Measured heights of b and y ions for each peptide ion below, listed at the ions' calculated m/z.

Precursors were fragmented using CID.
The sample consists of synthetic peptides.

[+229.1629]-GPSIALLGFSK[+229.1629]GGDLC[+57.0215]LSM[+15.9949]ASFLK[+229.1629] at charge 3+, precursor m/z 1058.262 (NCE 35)
376.276 : 17 "y1";
655.398 : 8 "b5";
723.460 : 8 "y4";
765.476 : 17 "b11++";
768.482 : 8 "b6";
794.497 : 8 "y5";
880.011 : 100 "b14++";
881.566 : 17 "b7";
936.553 : 25 "b15++";
1016.569 : 17 "b16++";
1028.565 : 17 "y7";
1073.111 : 17 "b17++";
1116.627 : 17 "b18++";
1146.610 : 8 "y17++";
1203.152 : 8 "y18++";
1225.663 : 8 "b20++";
1301.679 : 8 "y9";
1351.755 : 17 "y21++";
1399.255 : 25 "b23++";
1414.764 : 25 "y10";
1443.797 : 8 "y23++"

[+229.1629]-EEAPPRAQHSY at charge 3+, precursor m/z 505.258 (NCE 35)
182.081 : 11 "y1";
269.113 : 27 "y2";
359.213 : 3 "b1";
429.714 : 16 "y7++";
455.253 : 5 "b6++";
478.241 : 8 "y8++";
488.255 : 35 "b2";
490.772 : 8 "b7++";
513.759 : 8 "y9++";
554.801 : 60 "b8++";
559.292 : 11 "b3";
623.331 : 100 "b9++";
666.847 : 16 "b10++";
858.422 : 3 "y7"

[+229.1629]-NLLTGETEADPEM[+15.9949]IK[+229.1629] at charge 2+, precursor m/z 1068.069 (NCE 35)
344.213 : 1 "b1";
376.276 : 15 "y1";
457.297 : 7 "b2";
489.360 : 2 "y2";
570.381 : 10 "b3";
589.302 : 2 "y8++";
636.395 : 4 "y3";
671.429 : 12 "b4";
704.347 : 1 "y10++";
728.450 : 2 "b5";
765.438 : 3 "y4";
783.382 : 1 "y12++";
839.924 : 5 "y13++";
857.493 : 13 "b6";
862.491 : 61 "y5";
958.541 : 3 "b7";
977.518 : 8 "y6";
1048.555 : 7 "y7";
1087.583 : 15 "b8";
1158.620 : 5 "b9";
1273.647 : 100 "b10";
1278.645 : 6 "y9";
1370.700 : 2 "b11";
1464.709 : 7 "y11";
1499.743 : 4 "b12";
1565.757 : 5 "y12";
1678.841 : 3 "y13";
1759.862 : 9 "b14"

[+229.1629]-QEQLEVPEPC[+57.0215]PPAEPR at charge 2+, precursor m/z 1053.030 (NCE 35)
358.229 : 5 "b1";
487.271 : 12 "b2";
569.304 : 2 "y5";
615.330 : 19 "b3";
666.357 : 15 "y6";
728.414 : 17 "b4";
826.388 : 2 "y7";
857.457 : 81 "b5";
923.440 : 69 "y8";
956.525 : 88 "b6";
1149.536 : 100 "y10";
1182.620 : 29 "b8";
1248.604 : 29 "y11";
1377.647 : 12 "y12";
1439.704 : 7 "b10";
1490.731 : 8 "y13";
1618.789 : 4 "y14";
1747.832 : 5 "y15";
1833.889 : 9 "b14";
1930.942 : 1 "b15"

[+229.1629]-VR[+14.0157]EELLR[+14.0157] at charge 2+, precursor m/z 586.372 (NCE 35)
189.135 : 45 "y1";
272.676 : 1 "y4++";
302.219 : 5 "y2";
329.239 : 14 "b1";
379.224 : 17 "b4++";
415.303 : 50 "y3";
422.256 : 7 "y6++";
435.766 : 15 "b5++";
492.308 : 35 "b6++";
499.355 : 22 "b2";
544.345 : 34 "y4";
628.398 : 22 "b3";
673.388 : 18 "y5";
757.441 : 49 "b4";
843.505 : 3 "y6";
870.525 : 21 "b5";
983.609 : 100 "b6"

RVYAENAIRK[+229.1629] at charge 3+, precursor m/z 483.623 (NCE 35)
188.642 : 2 "y1++";
245.642 : 1 "b4++";
256.177 : 2 "b2";
266.692 : 2 "y2++";
310.164 : 1 "b5++";
323.234 : 2 "y3++";
358.753 : 6 "y4++";
367.185 : 4 "b6++";
376.276 : 28 "y1";
402.704 : 8 "b7++";
415.774 : 74 "y5++";
419.240 : 5 "b3";
459.246 : 4 "b8++";
490.277 : 7 "b4";
515.814 : 25 "y7++";
532.377 : 1 "y2";
537.296 : 16 "b9++";
597.346 : 41 "y8++";
619.320 : 32 "b5";
645.461 : 2 "y3";
646.880 : 100 "y9++";
716.498 : 2 "y4";
733.363 : 9 "b6";
804.400 : 11 "b7";
917.484 : 3 "b8"

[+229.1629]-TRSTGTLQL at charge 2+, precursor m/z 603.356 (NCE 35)
260.160 : 4 "y2";
331.218 : 1 "b1";
338.203 : 1 "b4++";
366.714 : 2 "b5++";
373.245 : 2 "y3";
417.238 : 12 "b6++";
438.251 : 6 "y8++";
473.780 : 21 "b7++";
474.292 : 11 "y4";
487.319 : 4 "b2";
531.314 : 2 "y5";
537.809 : 100 "b8++";
574.351 : 5 "b3";
632.361 : 1 "y6";
675.399 : 2 "b4";
732.420 : 15 "b5";
833.468 : 7 "b6";
875.495 : 4 "y8";
946.552 : 24 "b7";
1074.610 : 3 "b8"

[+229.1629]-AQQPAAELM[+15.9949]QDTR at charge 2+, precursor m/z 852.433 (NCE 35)
276.167 : 100 "y2";
429.266 : 50 "b2";
557.324 : 100 "b3";
779.372 : 25 "y6";
925.494 : 50 "b7";
1147.541 : 100 "y10";
1428.699 : 100 "b11"